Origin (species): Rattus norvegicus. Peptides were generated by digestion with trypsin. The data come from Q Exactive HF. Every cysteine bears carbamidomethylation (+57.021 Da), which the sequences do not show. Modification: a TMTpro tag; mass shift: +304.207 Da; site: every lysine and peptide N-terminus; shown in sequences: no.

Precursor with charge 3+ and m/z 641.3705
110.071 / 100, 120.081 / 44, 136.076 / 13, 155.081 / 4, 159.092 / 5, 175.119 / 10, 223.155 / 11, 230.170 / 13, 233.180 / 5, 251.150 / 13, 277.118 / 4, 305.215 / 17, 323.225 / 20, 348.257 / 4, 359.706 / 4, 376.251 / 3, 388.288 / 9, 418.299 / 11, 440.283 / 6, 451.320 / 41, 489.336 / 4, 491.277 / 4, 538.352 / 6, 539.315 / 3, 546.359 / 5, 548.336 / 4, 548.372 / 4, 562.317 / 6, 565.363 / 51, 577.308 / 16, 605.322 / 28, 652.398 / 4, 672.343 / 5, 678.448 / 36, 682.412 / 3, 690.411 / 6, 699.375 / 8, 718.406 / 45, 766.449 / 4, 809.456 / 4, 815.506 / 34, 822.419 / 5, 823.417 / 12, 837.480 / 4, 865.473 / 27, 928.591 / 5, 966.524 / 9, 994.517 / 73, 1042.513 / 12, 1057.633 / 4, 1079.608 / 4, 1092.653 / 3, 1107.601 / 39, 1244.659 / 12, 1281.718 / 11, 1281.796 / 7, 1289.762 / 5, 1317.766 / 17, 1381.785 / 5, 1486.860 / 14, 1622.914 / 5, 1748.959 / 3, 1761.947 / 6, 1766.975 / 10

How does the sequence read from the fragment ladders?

The neutral mass calculated from the precursor m/z 641.3705 and charge 3+ is 1921.090 Da.

Series: y; read from: C-terminus; start: water plus a proton (19.018):
y1 451.320: +432.302 = K(+304.21)
y2 565.363: +114.043 = N
y3 678.448: +113.085 = L/I
y4 815.506: +137.058 = H
y5 928.591: +113.085 = L/I
y6 1057.633: +129.042 = E
Last y ion to whole peptide (MH+): 864.46 = a gap (residues unknown)

b series, read from the N-terminus, beginning at a proton (1.007):
b ion 491.277: +490.270 = a gap that may be W, or A + D, or E + G, after taking off the terminal +304.21 (this step gives no order)
b ion 605.322: +114.045 = N
b ion 718.406: +113.084 = L/I
b ion 865.473: +147.067 = F
b ion 994.517: +129.044 = E
b ion 1107.601: +113.084 = L/I
b ion 1244.659: +137.058 = H
Remainder from the last b ion to MH+ minus water: 659.43 = a gap (residues unknown)

Reading, N- to C-terminus: [490.270 Da]NLFELHLNK (unresolved stretches are given as masses). Leu and Ile weigh the same, so both are written L.

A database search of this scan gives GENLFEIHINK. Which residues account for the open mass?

490.270 = (tmtpro)-GE (calculated 490.271)
The whole peptide comes to 1921.092 Da, against 1921.090 measured.

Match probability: 0.99
Fragment annotation: 110.071 is immonium H; 120.081 is immonium F; 223.155 is internal-IH-28; 251.150 is internal-IH; 277.118 is internal-FE; 305.215 is cleaved tag; 451.320 is y1; 491.277 is b2; 548.336 is y2-17; 565.363 is y2; 605.322 is b3; 678.448 is y3; 690.411 is a4; 718.406 is b4; 815.506 is y4; 837.480 is a5; 865.473 is b5; 928.591 is y5; 966.524 is a6; 994.517 is b6; 1057.633 is y6; 1079.608 is a7; 1107.601 is b7; 1244.659 is b8